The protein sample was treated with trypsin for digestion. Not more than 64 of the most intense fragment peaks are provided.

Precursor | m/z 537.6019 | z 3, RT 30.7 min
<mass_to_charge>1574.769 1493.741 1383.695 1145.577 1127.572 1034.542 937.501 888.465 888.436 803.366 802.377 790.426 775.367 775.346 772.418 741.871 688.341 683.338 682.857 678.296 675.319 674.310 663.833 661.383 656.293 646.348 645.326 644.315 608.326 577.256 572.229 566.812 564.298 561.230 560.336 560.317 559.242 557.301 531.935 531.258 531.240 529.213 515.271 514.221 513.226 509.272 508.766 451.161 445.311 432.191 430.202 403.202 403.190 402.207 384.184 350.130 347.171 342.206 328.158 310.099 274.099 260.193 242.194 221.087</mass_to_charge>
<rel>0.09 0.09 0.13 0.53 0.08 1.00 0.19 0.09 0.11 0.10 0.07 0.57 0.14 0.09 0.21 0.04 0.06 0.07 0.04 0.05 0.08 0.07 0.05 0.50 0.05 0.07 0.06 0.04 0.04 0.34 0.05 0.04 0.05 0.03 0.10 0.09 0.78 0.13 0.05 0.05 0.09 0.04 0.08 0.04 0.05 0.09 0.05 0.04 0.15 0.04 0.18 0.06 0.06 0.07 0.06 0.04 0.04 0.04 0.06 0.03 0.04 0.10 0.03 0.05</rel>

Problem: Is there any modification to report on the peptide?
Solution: No, there is none to report.

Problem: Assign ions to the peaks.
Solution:
260.193,y2
274.099,internal TDG
350.130,internal GYE
430.202,b4-H2O
445.311,y4
508.766,y9-H2O++
531.935,parent-NH3+++
559.242,b5-H2O
560.336,y5
577.256,b5
656.293,b6-H2O
661.383,y6
663.833,y11++
674.310,b6
683.338,y12-H2O++
741.871,y13++
772.418,y7-H2O
790.426,y7
803.366,b7-H2O
937.501,y8
1034.542,y9
1145.577,y10-H2O

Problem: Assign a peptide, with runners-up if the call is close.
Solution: QVGYEPFETDGKIK (near certain)